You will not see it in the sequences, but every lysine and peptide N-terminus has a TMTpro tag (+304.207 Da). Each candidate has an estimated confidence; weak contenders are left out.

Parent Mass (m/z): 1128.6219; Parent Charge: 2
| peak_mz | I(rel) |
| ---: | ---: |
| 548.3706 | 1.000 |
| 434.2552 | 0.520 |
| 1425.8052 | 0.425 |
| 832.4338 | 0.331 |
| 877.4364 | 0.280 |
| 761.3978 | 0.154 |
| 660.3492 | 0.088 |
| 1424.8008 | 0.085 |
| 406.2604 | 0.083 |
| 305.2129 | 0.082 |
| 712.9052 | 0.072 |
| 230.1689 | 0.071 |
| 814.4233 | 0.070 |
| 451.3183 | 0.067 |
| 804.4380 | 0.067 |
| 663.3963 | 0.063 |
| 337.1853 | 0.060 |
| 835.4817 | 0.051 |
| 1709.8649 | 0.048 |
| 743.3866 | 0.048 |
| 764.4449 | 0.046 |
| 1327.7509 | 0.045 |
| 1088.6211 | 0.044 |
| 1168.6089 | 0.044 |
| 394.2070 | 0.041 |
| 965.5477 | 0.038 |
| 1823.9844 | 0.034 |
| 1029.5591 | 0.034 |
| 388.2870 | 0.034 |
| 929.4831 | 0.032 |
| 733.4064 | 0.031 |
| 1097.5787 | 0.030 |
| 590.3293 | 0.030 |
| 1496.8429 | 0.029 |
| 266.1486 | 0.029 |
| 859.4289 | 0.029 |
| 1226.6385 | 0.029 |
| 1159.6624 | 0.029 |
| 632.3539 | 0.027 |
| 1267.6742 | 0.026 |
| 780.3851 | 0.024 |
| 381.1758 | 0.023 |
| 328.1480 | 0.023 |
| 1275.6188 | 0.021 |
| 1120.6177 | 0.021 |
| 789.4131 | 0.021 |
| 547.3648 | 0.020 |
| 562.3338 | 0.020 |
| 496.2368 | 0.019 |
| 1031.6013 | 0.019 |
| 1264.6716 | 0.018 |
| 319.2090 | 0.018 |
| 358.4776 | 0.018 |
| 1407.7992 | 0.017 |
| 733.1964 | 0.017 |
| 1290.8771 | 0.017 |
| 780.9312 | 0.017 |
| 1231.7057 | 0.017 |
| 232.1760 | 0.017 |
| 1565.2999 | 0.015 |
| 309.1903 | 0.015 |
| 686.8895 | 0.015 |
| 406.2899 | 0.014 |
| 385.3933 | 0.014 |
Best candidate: EPETAPPAAGPVATDPK (very strong)
Modifications: only the fixed ones | Elemental formula: C88[13C]14H164N20[15N]4O32 | Intensity explained: 69% | Bonds covered: 13 of 16 | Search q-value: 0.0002 | Measured neutral mass: 2255.229 Da | Stretches of unproven order: P2-E3, P7-A8, P11-V12
Fragment ions: 548.3706 = y2 | 434.2552 = b1 | 832.4338 = b5 | 761.3978 = b4 | 660.3492 = b3 | 1424.8008 = y12 | 406.2604 = a1 | 305.2129 = tag ion | 712.9052 = y12 2+ | 814.4233 = b5-H2O | 451.3183 = y1 | 804.4380 = a5 | 663.3963 = y3 | 337.1853 = APPA internal | 835.4817 = y5 | 743.3866 = b4-H2O | 764.4449 = y4 | 1327.7509 = y11 | 1088.6211 = y8 | 1168.6089 = b9 | 394.2070 = PPAAG internal | 929.4831 = b6 | 733.4064 = a4 | 1097.5787 = b8 | 266.1486 = APP internal | 1159.6624 = y9 | 632.3539 = a3 | 328.1480 = PET internal | 496.2368 = PETAP internal | 1031.6013 = y7

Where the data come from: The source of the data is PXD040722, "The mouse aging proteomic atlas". Derived from Mus musculus. Protein cleavage by trypsin. Run on Orbitrap Fusion Lumos.